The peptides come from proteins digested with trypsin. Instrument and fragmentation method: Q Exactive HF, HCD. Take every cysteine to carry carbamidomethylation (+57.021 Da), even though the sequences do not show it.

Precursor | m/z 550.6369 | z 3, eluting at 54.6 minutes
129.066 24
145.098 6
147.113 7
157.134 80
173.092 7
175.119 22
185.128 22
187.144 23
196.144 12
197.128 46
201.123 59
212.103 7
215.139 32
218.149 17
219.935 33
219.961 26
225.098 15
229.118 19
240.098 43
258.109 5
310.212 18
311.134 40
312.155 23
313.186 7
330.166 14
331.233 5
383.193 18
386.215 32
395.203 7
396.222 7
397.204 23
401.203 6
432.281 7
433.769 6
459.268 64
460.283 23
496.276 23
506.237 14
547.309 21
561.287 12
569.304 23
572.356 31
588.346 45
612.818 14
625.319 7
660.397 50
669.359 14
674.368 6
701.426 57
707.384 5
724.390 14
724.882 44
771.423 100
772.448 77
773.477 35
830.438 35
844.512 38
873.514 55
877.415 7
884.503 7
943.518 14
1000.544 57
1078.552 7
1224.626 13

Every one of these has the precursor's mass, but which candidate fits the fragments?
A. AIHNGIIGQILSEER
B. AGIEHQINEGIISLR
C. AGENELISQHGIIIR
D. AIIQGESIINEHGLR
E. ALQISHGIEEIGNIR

E

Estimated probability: 0.99
Assigned peaks:
  175.119 y1
  459.268 y4
  572.356 y5
  830.438 y7
  943.518 y8
  1000.544 y9
  569.304 y10 2+
  1224.626 y11
  612.818 y11 2+
  669.359 y12 2+
  185.128 b2
  313.186 b3
  707.384 b7
  1078.552 b10
  724.390 y13-H2O 2+
  724.882 y13-NH3 2+
  496.276 b5-NH3
  157.134 a2
  395.203 internal ISHG
Likely co-fragmented peptide: DLTALQATIR (2+, m/z 551.32): b2 229.118, b3 330.166, b4 401.203, y5 588.346, y6 701.426, y8 873.514